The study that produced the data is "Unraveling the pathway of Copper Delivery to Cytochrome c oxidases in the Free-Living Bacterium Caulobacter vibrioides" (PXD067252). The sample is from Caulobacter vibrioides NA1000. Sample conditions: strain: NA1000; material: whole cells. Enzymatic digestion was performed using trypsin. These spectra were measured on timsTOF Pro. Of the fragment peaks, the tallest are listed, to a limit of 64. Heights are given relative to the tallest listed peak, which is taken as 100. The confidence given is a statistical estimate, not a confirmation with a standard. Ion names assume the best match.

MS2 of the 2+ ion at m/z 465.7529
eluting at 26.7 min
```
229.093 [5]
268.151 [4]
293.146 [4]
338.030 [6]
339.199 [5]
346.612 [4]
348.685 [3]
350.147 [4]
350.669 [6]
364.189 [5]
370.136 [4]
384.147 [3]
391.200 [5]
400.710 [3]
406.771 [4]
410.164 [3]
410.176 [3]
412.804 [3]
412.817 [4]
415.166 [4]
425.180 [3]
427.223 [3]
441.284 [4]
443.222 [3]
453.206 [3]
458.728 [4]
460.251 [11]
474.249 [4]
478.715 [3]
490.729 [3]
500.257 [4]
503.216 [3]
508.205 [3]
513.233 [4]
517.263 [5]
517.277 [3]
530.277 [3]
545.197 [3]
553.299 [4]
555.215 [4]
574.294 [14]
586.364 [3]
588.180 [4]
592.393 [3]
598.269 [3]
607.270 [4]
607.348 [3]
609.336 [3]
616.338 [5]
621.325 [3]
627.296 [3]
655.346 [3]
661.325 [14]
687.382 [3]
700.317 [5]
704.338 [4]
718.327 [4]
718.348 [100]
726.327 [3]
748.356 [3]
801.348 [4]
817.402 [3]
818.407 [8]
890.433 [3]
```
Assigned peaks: 718.348 y8 | 574.294 y6 | 661.325 y7 | 460.251 y4 | 350.669 y8-H2O²⁺ | 339.199 b4-H2O | 517.277 y5 | 655.346 b8 | 443.222 y4-NH3
Possible sequences: {"IVGSGGPSTR": "very strong"}
Modified residues: none; Molecular formula: C38H67N13O14; Monoisotopic mass: 929.4930 Da; Mass error: -1.9 ppm; Matched intensity: 44%; Bonds covered: 6 of 9; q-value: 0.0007; Source protein: 3-oxoacyl-[acyl-carrier-protein] synthase 1 (CCNA_03835, A0A0H3CCM3); Residues: 101-110; Protein's organism: Caulobacter vibrioides; Observed mass: 929.491 Da; Peptide ends: one end was not made by the enzyme